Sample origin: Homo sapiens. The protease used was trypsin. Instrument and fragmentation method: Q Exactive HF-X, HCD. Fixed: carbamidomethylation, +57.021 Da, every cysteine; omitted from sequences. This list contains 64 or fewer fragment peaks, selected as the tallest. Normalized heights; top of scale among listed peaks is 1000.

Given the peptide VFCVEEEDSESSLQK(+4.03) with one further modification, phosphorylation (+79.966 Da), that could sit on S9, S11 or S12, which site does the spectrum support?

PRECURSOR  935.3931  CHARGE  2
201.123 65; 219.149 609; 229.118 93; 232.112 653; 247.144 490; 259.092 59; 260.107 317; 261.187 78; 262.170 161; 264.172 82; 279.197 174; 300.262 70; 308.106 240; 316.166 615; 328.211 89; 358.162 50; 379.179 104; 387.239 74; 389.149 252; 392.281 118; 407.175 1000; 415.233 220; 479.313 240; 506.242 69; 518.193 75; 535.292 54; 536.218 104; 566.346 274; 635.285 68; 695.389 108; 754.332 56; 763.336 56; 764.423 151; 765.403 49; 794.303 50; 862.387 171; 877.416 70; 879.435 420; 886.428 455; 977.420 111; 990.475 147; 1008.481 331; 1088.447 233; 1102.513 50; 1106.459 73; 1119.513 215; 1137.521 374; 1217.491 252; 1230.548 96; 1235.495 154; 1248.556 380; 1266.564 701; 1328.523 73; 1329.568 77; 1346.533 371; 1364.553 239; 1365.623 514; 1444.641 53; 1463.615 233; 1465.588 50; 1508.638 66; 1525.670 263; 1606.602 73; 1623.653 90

Position of the modification: S9. Written out: VFCVEEEDS(+79.97)ESSLQK(+4.03). A fit to y(5) at 566.346 and y(6) at 695.389 is obtained with S9 and not with S11. The site that agrees with y(4) at 479.313, y(5) at 566.346 and y(6) at 695.389 is S9 and not S12.

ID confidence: 0.99
Peak annotations: int SL at 201.123 | a(2) at 219.149 | int VE at 229.118 | int CV-CO at 232.112 | b(2) at 247.144 | int EE at 259.092 | int CV at 260.107 | y(2)-H2O at 261.187 | y(2)-NH3 at 262.170 | y(2) at 279.197 | int FC at 308.106 | int VEE at 358.162 | a(3) at 379.179 | int CVE at 389.149 | y(3) at 392.281 | b(3) at 407.175 | y(4) at 479.313 | b(4) at 506.242 | int CVEE at 518.193 | int FCVE at 536.218 | y(5) at 566.346 | b(5) at 635.285 | y(6) at 695.389 | y(13)-H3PO4++ at 763.336 | y(7) at 862.387 | y(8)-H3PO4 at 879.435 | y(8) at 977.420 | y(9)-H3PO4 at 1008.481 | y(9)-H2O at 1088.447 | y(9) at 1106.459 | y(10)-H3PO4 at 1137.521 | y(10)-H2O at 1217.491 | y(10) at 1235.495 | y(11)-H3PO4 at 1266.564 | y(11)-H2O at 1346.533 | y(11) at 1364.553 | y(12)-H3PO4 at 1365.623 | y(12) at 1463.615 | y(13)-H3PO4 at 1525.670 | y(13)-NH3 at 1606.602 | y(13) at 1623.653